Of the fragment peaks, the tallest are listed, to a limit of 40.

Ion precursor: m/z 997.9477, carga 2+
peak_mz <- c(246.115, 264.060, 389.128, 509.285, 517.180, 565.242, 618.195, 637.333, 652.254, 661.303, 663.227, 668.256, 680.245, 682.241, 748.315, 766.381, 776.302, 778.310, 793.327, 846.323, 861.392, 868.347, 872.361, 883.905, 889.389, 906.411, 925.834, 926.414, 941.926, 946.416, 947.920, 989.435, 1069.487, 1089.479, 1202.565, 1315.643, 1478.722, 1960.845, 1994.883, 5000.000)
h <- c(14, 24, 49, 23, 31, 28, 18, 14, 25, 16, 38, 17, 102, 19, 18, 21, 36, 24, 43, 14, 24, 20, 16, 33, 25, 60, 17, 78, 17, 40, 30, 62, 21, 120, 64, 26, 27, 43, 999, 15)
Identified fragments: y4 509.285 | y5 637.333 | y6 766.381 | y7 926.414 | y8 1089.479 | y9 1202.565 | y10 1315.643 | y11 1478.722 | y13++ 883.905 | b3 389.128 | b4 517.180 | b5 680.245 | b6 793.327 | b7 906.411 | b8 1069.487 | b5-NH3 663.227 | b6-NH3 776.302 | b7-NH3 889.389 | a5 652.254 | parent-NH3++ 989.435 | parent 1994.883 | internal-C(cam)QYL 565.242
Match: NNC(cam)QYLIYC(cam)EQHQPK (prob. 99%)
Formula: C85H127N25O27S2
Monoisotopic mass: 1993.8775 Da
Precursor error: +1.7 ppm
Bond coverage: 10 of 14
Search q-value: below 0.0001
Precursor neutral mass: 1993.881 Da

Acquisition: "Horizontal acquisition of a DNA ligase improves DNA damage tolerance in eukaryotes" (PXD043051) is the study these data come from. Origin (species): Adineta vaga. Cleavage enzyme: trypsin. The peptides were measured on timsTOF Pro.